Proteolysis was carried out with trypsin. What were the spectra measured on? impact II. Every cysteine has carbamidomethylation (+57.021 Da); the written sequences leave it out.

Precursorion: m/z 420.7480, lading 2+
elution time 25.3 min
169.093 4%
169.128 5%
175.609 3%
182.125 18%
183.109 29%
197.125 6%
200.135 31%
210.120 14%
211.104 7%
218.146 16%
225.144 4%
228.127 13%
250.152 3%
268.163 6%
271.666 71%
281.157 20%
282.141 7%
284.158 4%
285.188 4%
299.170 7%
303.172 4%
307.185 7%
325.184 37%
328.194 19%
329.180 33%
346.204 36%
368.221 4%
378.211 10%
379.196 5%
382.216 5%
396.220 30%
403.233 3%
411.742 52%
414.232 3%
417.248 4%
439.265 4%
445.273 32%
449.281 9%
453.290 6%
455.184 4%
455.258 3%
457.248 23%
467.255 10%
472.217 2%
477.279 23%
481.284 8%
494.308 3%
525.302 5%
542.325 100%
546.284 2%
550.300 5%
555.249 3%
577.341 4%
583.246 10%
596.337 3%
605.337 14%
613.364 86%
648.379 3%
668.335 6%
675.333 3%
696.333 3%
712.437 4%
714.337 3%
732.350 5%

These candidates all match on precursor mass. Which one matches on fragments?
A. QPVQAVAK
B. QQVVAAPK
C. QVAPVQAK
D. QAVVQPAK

Pick C, QVAPVQAK.

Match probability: 0.99
Ion assignments:
y5 542.325
y6 613.364
y5(2+) 271.666
precursor-H2O(2+) 411.742
internal PVQ 325.184
y3 346.204
y3-NH3 329.180
y4 445.273
a2 200.135
b4 396.220
b5-H2O 477.279
b3-H2O 281.157
y3-H2O 328.194
y2 218.146
b6-H2O 605.337
b2-H2O 210.120
b4-H2O 378.211
y6(2+) 307.185
b2-NH3 211.104
b3-NH3 282.141
b3 299.170
internal PV 197.125
internal VAP 268.163
b4-NH3 379.196
y5-NH3 525.302
y7 712.437
y6-NH3 596.337